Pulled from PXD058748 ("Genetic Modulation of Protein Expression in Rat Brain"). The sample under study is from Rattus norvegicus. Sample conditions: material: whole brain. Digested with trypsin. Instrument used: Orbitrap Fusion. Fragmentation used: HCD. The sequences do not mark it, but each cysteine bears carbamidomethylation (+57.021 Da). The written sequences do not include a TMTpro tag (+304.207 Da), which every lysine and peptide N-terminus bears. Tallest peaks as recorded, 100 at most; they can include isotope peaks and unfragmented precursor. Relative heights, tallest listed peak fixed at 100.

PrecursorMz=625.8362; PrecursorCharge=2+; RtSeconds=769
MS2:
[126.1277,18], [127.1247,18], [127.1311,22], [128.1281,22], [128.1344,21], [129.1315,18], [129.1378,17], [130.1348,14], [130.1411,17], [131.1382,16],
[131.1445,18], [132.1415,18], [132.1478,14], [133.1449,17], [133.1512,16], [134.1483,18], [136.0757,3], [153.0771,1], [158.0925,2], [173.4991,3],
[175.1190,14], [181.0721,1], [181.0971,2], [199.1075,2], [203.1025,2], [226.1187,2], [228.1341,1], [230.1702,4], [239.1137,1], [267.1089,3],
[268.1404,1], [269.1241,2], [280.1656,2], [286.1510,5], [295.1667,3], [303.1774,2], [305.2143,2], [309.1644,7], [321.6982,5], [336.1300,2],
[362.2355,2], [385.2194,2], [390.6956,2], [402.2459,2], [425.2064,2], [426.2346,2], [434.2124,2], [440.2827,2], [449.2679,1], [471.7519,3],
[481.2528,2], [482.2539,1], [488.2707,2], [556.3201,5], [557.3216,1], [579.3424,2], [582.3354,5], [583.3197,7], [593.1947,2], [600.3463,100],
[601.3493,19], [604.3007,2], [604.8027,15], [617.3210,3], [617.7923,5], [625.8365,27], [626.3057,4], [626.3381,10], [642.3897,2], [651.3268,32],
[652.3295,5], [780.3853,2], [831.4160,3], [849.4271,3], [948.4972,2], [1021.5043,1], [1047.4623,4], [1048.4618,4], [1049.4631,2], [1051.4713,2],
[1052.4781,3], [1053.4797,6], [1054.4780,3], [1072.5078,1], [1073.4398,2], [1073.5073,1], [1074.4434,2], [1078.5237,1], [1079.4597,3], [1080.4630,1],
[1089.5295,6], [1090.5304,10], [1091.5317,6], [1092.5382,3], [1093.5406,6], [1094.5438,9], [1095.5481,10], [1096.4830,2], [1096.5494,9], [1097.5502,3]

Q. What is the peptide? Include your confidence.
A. GSSDPTVQR, near certain

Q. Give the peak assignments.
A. reporter = 126.1277 | reporter = 127.1247 | reporter = 127.1311 | reporter = 128.1281 | reporter = 128.1344 | reporter = 129.1315 | reporter = 129.1378 | reporter = 130.1348 | reporter = 130.1411 | reporter = 131.1382 | reporter = 131.1445 | reporter = 132.1415 | reporter = 132.1478 | reporter = 133.1449 | reporter = 133.1512 | reporter = 134.1483 | y(1)-NH3 = 158.0925 | y(1) = 175.1190 | internal-PT-H2O = 181.0971 | internal-PT = 199.1075 | internal-VQ = 228.1341 | y(2)-NH3 = 286.1510 | y(2) = 303.1774 | intact tag = 305.2143 | b(1) = 362.2355 | y(3)-NH3 = 385.2194 | y(3) = 402.2459 | internal-PTVQ = 426.2346 | b(2) = 449.2679 | y(5)-H2O = 582.3354 | y(5)-NH3 = 583.3197 | y(5) = 600.3463 | y(5) isotope = 601.3493 | precursor-NH3++ = 617.3210 | precursor++ = 625.8365 | precursor++ isotope = 626.3381 | b(4) = 651.3268 | b(4) isotope = 652.3295 | b(6)-H2O = 831.4160 | b(6) = 849.4271 | b(7) = 948.4972

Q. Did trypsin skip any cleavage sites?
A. It has none.